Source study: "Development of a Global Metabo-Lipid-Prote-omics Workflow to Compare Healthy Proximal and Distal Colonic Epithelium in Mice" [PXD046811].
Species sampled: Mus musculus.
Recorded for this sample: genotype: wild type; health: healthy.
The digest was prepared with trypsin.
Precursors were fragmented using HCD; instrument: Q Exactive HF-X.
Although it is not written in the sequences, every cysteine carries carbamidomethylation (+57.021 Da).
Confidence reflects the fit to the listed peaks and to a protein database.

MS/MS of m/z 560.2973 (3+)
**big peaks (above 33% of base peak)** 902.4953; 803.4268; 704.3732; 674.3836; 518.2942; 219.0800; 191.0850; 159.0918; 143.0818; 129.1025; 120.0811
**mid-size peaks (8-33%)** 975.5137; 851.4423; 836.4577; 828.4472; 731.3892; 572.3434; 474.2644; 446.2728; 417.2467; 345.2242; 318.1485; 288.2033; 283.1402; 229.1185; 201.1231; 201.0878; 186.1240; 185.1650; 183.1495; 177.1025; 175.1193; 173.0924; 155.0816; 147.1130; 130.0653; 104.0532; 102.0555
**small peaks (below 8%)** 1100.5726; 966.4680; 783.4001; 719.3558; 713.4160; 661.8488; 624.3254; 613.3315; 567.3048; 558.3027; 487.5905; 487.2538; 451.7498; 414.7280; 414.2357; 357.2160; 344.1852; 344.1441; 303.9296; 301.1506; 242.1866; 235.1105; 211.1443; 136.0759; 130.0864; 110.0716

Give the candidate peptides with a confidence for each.
LKDKEVDFWTELR - firm, 99%

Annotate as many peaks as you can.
[(175.12, "y1"), (288.20, "y2"), (417.25, "y3"), (518.29, "y4"), (704.37, "y5"), (851.44, "y6"), (966.47, "y7"), (719.36, "y11 2+"), (783.40, "y12 2+"), (242.19, "b2"), (357.22, "b3"), (713.42, "b6"), (828.45, "b7"), (414.73, "b7 2+"), (975.51, "b8"), (344.14, "internal EVD"), (102.06, "immonium E"), (120.08, "immonium F"), (159.09, "immonium W")]
Probably co-isolated: SMVEDITGLR (2+, m/z 560.79): b2 219.08, b3 318.15, y3 345.22, y4 446.27, y6 674.38, y7 803.43, y8 902.50